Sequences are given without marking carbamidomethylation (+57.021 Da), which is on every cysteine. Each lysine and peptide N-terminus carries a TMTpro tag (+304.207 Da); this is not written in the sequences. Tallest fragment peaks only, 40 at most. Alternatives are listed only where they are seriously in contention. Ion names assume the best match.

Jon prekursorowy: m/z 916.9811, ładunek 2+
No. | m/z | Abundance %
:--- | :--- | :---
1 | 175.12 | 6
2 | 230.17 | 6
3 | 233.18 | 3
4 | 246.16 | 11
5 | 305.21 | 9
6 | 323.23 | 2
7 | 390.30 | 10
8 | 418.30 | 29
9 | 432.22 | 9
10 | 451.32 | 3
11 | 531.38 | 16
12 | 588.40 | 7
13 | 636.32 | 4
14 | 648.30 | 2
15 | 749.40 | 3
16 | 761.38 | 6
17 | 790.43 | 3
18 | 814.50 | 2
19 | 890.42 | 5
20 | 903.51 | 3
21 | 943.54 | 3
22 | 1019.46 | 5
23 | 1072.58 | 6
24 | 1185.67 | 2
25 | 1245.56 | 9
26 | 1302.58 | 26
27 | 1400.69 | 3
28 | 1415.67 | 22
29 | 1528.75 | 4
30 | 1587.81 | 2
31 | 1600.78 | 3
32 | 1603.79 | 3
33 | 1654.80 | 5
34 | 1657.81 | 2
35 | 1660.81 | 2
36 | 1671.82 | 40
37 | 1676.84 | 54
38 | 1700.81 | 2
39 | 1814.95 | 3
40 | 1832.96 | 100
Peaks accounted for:
175.12: y1
246.16: y2
305.21: intact tag
390.30: a1
418.30: b1
432.22: y4
531.38: b2
588.40: b3
648.30: y6
761.38: y7
814.50: b5
890.42: y8
943.54: b6
1019.46: y9
1072.58: b7
1185.67: b8
1245.56: y11
1302.58: y12
1415.67: y13
1587.81: b12
1832.96: precursor
Rank 1: LIGPEEELSEGEAR
Estimated confidence: near certain
Mods: only the fixed ones
Theoretical neutral mass: 1831.9488 Da
From protein: Procollagen-lysine,2-oxoglutarate 5-dioxygenase 3 (PLOD3, A0A9F2R4R6)
Organism: Python bivittatus
Neutral mass: 1831.948 Da

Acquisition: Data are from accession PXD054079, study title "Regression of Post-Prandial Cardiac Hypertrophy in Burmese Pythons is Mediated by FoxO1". Origin (species): Python bivittatus. Sample conditions: material: heart ventricle tissue; mixed: pooled feeding timepoints (TMT multiplex). The protease here was trypsin. The instrument used was Q Exactive HF-X. Fragment peaks have been charge-reduced to 1+ wherever their charge could be determined.